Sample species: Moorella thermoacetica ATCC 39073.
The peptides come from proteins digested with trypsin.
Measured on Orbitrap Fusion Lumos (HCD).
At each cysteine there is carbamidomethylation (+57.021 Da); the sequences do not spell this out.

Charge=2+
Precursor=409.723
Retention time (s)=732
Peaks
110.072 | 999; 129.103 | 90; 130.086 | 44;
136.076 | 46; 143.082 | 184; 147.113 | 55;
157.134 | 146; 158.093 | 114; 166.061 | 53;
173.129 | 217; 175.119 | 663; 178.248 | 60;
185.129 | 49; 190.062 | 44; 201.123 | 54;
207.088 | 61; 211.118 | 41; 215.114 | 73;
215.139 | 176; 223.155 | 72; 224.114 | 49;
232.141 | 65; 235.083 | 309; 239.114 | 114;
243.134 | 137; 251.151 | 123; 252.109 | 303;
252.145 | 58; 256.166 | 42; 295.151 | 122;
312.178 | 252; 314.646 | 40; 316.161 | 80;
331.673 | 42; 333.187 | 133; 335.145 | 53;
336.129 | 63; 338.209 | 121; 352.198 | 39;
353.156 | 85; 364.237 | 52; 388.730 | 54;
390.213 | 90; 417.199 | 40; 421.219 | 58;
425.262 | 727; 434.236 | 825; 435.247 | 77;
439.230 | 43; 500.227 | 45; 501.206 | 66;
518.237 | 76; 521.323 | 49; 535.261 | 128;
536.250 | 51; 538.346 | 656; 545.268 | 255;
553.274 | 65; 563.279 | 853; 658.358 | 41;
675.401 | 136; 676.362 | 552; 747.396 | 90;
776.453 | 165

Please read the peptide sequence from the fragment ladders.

A neutral mass of 817.431 Da follows from the precursor at m/z 409.723 with charge 2+.

Here is the y series, read from the C-terminus and starting from water plus a proton (19.018):
y1 175.119: +156.101 = R
y2 232.141: +57.022 = G
y3 333.187: +101.046 = T
y4 434.236: +101.049 = T
y5 563.279: +129.043 = E
y6 676.362: +113.083 = L/I
y7 747.396: +71.034 = A
MH+ exceeds the last y ion by 71.04, corresponding to A

b ions in order from the N-terminus, measured from a proton (1.007):
b2 143.082: +142.075 = perhaps A + A
b3 256.166: +113.084 = L/I

Record: peptide AALETTGR, matched; mass 817.429 Da, calculated. These steps cannot tell L from I.

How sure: very high
Peak assignments: 563.279 (y5), 434.236 (y4), 175.119 (y1), 676.362 (y6), 545.268 (y5-H2O), 143.082 (b2), 333.187 (y3), 158.093 (y1-NH3), 747.396 (y7), 316.161 (y3-NH3), 215.114 (y2-NH3), 232.141 (y2), 256.166 (b3), 658.358 (y6-H2O)
Apparently also in the isolation window: NHTVTHLLHR [z=3] - 252.109 (b2), 312.178 (y2), 353.156 (b3), 425.262 (y3), 538.346 (y4), 553.274 (b5), 675.401 (y5), 776.453 (y6)